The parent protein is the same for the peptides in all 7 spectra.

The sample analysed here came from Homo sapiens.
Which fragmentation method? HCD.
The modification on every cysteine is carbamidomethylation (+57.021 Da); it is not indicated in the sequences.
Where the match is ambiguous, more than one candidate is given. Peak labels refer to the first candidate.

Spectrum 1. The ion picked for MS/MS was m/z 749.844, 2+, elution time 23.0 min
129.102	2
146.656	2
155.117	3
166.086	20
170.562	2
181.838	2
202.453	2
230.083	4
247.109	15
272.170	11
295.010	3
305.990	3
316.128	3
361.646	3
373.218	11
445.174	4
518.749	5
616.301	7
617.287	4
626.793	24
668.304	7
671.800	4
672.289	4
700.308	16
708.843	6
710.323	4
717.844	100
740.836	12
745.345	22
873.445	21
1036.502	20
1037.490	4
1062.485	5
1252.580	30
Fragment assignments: y2 +PR (272.170), y3 +T (373.218), y5 +NE (616.301), y6 +E (745.345), y7 +K (873.445), y8 +Y (1036.502), y8(2+) (518.749), y10 +SE (1252.580), y10(2+) (626.793), y11(2+) +M[+15.9949] (700.308), b2 +VM[+15.9949] (247.109), b3-H2O (316.128), b4-H2O (445.174), p-CH4SO(2+) (717.844), p-H2O(2+) (740.836)
Rank 1: VM[+15.9949]SEYKENETPR (firm, 99%)

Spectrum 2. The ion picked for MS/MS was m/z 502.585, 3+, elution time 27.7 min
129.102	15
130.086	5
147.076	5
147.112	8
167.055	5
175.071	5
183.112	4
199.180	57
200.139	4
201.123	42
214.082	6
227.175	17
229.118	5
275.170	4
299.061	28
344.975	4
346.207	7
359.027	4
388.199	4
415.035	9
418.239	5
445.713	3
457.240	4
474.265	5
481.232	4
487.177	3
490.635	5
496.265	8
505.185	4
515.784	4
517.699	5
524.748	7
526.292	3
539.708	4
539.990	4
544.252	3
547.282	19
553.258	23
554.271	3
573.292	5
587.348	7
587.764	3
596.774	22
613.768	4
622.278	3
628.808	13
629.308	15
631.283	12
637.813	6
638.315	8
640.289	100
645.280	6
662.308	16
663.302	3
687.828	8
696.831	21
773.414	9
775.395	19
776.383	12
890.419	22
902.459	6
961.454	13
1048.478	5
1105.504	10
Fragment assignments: y1 +K (147.112), y3 +RD (418.239), y4 +E (547.282), y5 +D (662.308), y6 +L (775.395), y6(2+) (388.199), y7 +D (890.419), y7(2+) (445.713), y8 +A (961.454), y8(2+) (481.232), y9 +S (1048.478), y9(2+) (524.748), y10 +G (1105.504), y10(2+) (553.258), y11(2+) +S (596.774), y12(2+) +S (640.289), y13(2+) +L (696.831), b2 +IL (227.175), y1-H2O (129.102), y1-NH3 (130.086), y5-NH3 (645.280), y10-H2O(2+) (544.252), y11-H2O(2+) (587.764), y12-H2O(2+) (631.283), y13-H2O(2+) (687.828), a2 (199.180), SS-CO internal (147.076), SS internal (175.071), LS-H2O internal (183.112), LS internal (201.123), DL internal (229.118)
Rank 1: ILSSGSADLDERDK (firm, 99%)

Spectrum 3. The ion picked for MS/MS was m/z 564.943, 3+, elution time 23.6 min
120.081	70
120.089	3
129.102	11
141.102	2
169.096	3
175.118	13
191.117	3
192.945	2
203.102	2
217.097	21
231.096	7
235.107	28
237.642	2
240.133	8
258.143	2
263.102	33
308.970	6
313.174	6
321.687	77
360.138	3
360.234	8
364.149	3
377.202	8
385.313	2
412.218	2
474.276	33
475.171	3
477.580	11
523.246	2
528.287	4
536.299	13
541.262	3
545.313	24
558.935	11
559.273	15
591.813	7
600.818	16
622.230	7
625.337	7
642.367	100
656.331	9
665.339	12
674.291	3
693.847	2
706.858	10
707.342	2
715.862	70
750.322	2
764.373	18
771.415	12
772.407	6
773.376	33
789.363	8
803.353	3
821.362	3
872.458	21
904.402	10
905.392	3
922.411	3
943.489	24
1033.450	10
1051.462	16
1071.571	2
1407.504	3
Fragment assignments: y1 +R (175.118), y3 +GK (360.234), y4 +N (474.276), y4(2+) (237.642), y5 +A (545.313), y6 +P (642.367), y6(2+) (321.687), y7 +E (771.415), y8 +T (872.458), y9 +A (943.489), y10(2+) +K (536.299), y11(2+) +E (600.818), y12(2+) +E (665.339), y13(2+) +T (715.862), y13(3+) (477.580), y14(2+) +D (773.376), b2 +FD (263.102), b3 +T (364.149), b5 +EE (622.230), b6 +K (750.322), b7 +A (821.362), b8 +T (922.411), b9 +E (1051.462), y5-NH3 (528.287), y6-NH3 (625.337), y6-NH3(2+) (313.174), y7-H2O(2+) (377.202), y11-H2O(2+) (591.813), y12-H2O(2+) (656.331), y13-H2O(2+) (706.858), y13-NH3(2+) (707.342), y14-H2O(2+) (764.373), b7-H2O (803.353), b8-H2O (904.402), b8-NH3 (905.392), b9-H2O (1033.450), a2 (235.107), p-H2O(3+) (558.935), PA-CO internal (141.102), PA internal (169.096), TE-CO internal (203.102), TE internal (231.096), EK-H2O internal (240.133), EK internal (258.143), TEE internal (360.138), F immonium (120.081), p-H2O(3+) iso1 (559.273)
Rank 1: FDTEEKATEPANGKR (firm, 99%)

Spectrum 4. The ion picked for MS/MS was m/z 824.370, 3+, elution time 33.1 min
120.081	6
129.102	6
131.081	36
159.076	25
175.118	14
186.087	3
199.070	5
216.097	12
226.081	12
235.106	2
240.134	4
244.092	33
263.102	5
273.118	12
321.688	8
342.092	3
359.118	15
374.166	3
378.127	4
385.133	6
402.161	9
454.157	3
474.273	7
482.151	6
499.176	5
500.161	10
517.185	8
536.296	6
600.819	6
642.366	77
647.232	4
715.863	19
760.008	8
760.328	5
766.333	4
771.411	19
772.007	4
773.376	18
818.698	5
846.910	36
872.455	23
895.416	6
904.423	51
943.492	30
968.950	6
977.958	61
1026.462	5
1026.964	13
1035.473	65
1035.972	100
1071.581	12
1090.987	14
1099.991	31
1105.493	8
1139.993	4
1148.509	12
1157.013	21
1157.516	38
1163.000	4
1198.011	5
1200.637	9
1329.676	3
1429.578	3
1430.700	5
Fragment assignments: y1 +R (175.118), y4 +NGK (474.273), y6 +PA (642.366), y6(2+) (321.688), y7 +E (771.411), y8 +T (872.455), y9 +A (943.492), y10 +K (1071.581), y10(2+) (536.296), y11 +E (1200.637), y11(2+) (600.819), y12 +E (1329.676), y13(2+) +T (715.863), y14(2+) +D (773.376), y15(2+) +F (846.910), y16(2+) +D (904.423), y17(2+) +F (977.958), y18(2+) +D (1035.473), y19(2+) +E (1099.991), y20(2+) +N (1157.013), b2 +SA (159.076), b3 +N (273.118), b4 +E (402.161), b5 +D (517.185), y16-H2O(2+) (895.416), y17-H2O(2+) (968.950), y18-H2O(2+) (1026.462), y18-NH3(2+) (1026.964), y19-H2O(2+) (1090.987), y20-NH3(2+) (1148.509), b4-NH3 (385.133), b5-H2O (499.176), b5-NH3 (500.161), b6-NH3 (647.232), b21-H2O(2+) (1139.993), a2 (131.081), a4 (374.166), p-NH3(3+) (818.698), AN internal (186.087), NE-CO internal (216.097), NE-H2O internal (226.081), DF-CO internal (235.106), NE internal (244.092), DF internal (263.102), NED internal (359.118), DFD internal (378.127), F immonium (120.081), y18(2+) iso1 (1035.972), y20(2+) iso1 (1157.516)
Rank 1: SANEDFDFDTEEKATEPANGKR (firm, 99%)

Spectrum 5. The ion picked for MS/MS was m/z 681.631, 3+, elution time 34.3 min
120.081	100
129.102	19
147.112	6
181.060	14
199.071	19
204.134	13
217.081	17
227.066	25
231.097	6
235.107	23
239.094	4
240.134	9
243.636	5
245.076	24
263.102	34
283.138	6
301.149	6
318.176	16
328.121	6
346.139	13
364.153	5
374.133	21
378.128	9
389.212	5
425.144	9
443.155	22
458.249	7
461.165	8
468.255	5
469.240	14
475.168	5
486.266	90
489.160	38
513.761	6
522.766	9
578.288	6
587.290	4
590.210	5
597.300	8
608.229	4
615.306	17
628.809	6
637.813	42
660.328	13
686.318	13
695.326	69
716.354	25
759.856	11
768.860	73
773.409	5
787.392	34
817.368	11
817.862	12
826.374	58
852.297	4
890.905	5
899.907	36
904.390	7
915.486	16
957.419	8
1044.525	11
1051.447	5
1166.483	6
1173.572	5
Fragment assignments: y1 +K (147.112), y2 +G (204.134), y3 +N (318.176), y4 +A (389.212), y5 +P (486.266), y5(2+) (243.636), y6 +E (615.306), y7 +T (716.354), y8 +A (787.392), y9 +K (915.486), y9(2+) (458.249), y10 +E (1044.525), y10(2+) (522.766), y11 +E (1173.572), y11(2+) (587.290), y12(2+) +T (637.813), y13(2+) +D (695.326), y14(2+) +F (768.860), y15(2+) +D (826.374), y16(2+) +F (899.907), y17(2+) +D (957.419), b2 +ED (245.076), y1-H2O (129.102), y3-NH3 (301.149), y5-NH3 (469.240), y6-H2O (597.300), y10-H2O(2+) (513.761), y11-H2O(2+) (578.288), y12-H2O(2+) (628.809), y13-H2O(2+) (686.318), y14-H2O(2+) (759.856), y15-H2O(2+) (817.368), y15-NH3(2+) (817.862), y16-H2O(2+) (890.905), b2-H2O (227.066), b3-H2O (374.133), b4-H2O (489.160), b7-H2O (852.297), a2 (217.081), a3 (364.153), TE internal (231.097), DF-CO internal (235.107), DF internal (263.102), PAN internal (283.138), DFD internal (378.128), DTEE internal (475.168), F immonium (120.081)
Rank 1: EDFDFDTEEKATEPANGK (firm, 99%)

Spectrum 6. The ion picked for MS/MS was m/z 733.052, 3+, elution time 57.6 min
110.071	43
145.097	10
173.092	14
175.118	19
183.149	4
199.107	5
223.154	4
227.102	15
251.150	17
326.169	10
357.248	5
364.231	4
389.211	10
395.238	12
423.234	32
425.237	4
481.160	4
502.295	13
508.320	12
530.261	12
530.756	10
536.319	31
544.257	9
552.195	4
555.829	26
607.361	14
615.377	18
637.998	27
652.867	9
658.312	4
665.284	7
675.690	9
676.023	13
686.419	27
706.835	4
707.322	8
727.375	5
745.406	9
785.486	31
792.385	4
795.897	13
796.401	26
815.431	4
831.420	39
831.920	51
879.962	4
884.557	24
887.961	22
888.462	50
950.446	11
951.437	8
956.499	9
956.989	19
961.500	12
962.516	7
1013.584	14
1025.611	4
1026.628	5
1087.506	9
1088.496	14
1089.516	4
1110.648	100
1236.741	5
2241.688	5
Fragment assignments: y1 +R (175.118), y3 +VD (389.211), y4 +L (502.295), y5 +L (615.377), y6 +A (686.419), y7 +V (785.486), y8 +V (884.557), y9 +E (1013.584), y10 +P (1110.648), y10(2+) (555.829), y12(2+) +GH (652.867), y14(2+) +AN (745.406), b9 (950.446), b10 +H (1087.506), b10(2+) (544.257), b13(2+) +PEV (706.835), p-NH3(3+) (727.375), PEV internal (326.169), LHL internal (364.231), PEVV internal (425.237), H immonium (110.071)
Rank 1: [+42.0106]-ALHLACANGHPEVVALLVDR (firm, 99%)

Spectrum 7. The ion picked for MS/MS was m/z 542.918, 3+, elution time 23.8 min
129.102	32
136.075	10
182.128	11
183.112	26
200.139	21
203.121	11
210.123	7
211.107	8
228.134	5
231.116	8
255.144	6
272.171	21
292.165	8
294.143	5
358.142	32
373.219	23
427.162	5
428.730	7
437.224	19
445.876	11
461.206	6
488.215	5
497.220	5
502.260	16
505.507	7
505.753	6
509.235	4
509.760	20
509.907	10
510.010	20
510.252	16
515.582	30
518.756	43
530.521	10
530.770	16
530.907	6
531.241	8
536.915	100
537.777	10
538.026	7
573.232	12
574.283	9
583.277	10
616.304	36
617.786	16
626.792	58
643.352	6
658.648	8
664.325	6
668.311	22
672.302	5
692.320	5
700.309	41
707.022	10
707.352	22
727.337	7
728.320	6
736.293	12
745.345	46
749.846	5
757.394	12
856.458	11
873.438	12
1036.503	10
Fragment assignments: y2 +PR (272.171), y3 +T (373.219), y4 +E (502.260), y5 +N (616.304), y6 +E (745.345), y7 +K (873.438), y7(2+) (437.224), y8 +Y (1036.503), y8(2+) (518.756), y9(2+) +E (583.277), y10(2+) +S (626.792), y11(2+) +M[+15.9949] (700.309), y12(2+) +V (749.846), b2 +QV (228.134), y2-NH3 (255.144), y6-H2O (727.337), y6-NH3 (728.320), y10-H2O(2+) (617.786), y11-CH4SO(2+) (668.311), b2-H2O (210.123), b2-NH3 (211.107), b3-NH3 (358.142), b5-H2O (573.232), b6-H2O (736.293), b8-H2O(2+) (497.220), a2 (200.139), p-H2O(3+) (536.915), YK internal (292.165), Y immonium (136.075)
Rank 1: QVM[+15.9949]SEYKENETPR (firm, 99%)

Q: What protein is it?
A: Putative ankyrin repeat domain-containing protein 26-like protein (ANKRD26P1, Q6NSI1).

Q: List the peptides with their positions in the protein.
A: ILSSGSADLDERDK (68-81), ALHLACANGHPEVVALLVDR (86-105), QVMSEYKENETPR (218-230), VMSEYKENETPR (219-230), SANEDFDFDTEEKATEPANGKR (280-301), EDFDFDTEEKATEPANGK (283-300), FDTEEKATEPANGKR (287-301).

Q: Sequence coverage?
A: The peptides cover 69 of the 321 residues, i.e. 21%.